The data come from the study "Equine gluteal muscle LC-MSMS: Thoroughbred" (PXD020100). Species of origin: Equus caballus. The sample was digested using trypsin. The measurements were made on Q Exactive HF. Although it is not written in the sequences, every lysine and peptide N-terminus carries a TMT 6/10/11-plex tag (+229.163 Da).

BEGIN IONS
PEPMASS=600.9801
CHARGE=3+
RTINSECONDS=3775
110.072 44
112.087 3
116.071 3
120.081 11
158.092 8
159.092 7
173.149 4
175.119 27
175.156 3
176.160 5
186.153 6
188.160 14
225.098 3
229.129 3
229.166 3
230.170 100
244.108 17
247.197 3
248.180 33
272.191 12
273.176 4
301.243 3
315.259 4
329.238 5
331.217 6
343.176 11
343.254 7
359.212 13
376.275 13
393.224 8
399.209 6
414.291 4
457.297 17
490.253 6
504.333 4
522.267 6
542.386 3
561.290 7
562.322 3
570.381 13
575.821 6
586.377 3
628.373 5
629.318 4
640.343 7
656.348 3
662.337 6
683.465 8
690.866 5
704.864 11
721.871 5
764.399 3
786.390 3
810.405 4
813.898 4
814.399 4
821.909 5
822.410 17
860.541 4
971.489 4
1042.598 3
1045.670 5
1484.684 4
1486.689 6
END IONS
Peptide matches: {"EMATMKEEFAR": "99%"}
Modifications: only the fixed ones
Calculated mass: 1799.9316 Da
Precursor mass error: -7.3 ppm
Intensity explained: 41%
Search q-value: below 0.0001
Protein match: Myosin-7 (MYH7, Q8MJU9)
Species: Equus caballus
Precursor neutral mass: 1799.918 Da
Marked peaks: immonium R-NH3 at 112.09, immonium F at 120.08, y1-NH3 at 158.09, y1 at 175.12, y2-NH3 at 229.13, cleaved tag at 230.17, a1 at 331.22, b1 at 359.21, y3 at 393.22, b2 at 490.25, y4 at 522.27, b3 at 561.29, b6++ at 575.82, b7++ at 640.34, y9++ at 656.35, b4 at 662.34, b8++ at 704.86, y10++ at 721.87